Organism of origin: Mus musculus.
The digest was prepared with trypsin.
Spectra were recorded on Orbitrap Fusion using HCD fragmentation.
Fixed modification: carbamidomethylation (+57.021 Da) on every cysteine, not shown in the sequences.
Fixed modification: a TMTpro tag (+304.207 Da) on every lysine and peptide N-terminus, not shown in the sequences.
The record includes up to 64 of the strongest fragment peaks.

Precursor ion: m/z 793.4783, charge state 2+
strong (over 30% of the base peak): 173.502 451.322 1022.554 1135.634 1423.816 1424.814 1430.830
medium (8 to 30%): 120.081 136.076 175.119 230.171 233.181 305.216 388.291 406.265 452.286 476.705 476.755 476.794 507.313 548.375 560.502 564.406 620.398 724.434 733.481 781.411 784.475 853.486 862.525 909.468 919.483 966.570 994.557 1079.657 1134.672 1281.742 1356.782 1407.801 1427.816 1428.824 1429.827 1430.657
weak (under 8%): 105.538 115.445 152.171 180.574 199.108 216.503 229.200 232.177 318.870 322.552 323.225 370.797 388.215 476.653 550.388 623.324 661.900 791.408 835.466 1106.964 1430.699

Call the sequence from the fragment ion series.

At charge 2+, a precursor m/z of 793.4783 gives a neutral mass of 1584.942 Da.

Stepping through the y ions from the C-terminus, beginning from water plus a proton (19.018):
y1 451.322: +432.304 = K(+304.21)
y2 564.406: +113.084 = L/I
y3 724.434: +160.028 = C(+57.02)
y4 853.486: +129.052 = E
y5 966.570: +113.084 = L/I
y6 1079.657: +113.087 = L/I
From the final y ion to the whole peptide (MH+): 506.29 = a mass that would fit A + M, or T + T, after taking off the terminal +304.21

b series, reading in from the N-terminus, initial value a proton (1.007):
b1 406.265: +405.258 = T with the terminal +304.21
b2 507.313: +101.048 = T
b3 620.398: +113.085 = L/I
b4 733.481: +113.083 = L/I
b5 862.525: +129.044 = E
b6 1022.554: +160.029 = C(+57.02)
b7 1135.634: +113.080 = L/I
Delta mass, final b ion to full peptide (MH+ minus water): 432.30 = K(+304.21)

The match is TTIIECLK (calculated mass 1584.941 Da). The mass differences alone cannot distinguish L from I.

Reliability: high, 99%
Ions assigned: 451.322 y1, 1022.554 b6, 1135.634 b7, 305.216 intact tag, 564.406 y2, 620.398 b3, 862.525 b5, 733.481 b4, 724.434 y3, 406.265 b1, 966.570 y5, 784.475 precursor-H2O²⁺, 507.313 b2, 853.486 y4, 994.557 a6, 1079.657 y6, 835.466 y4-H2O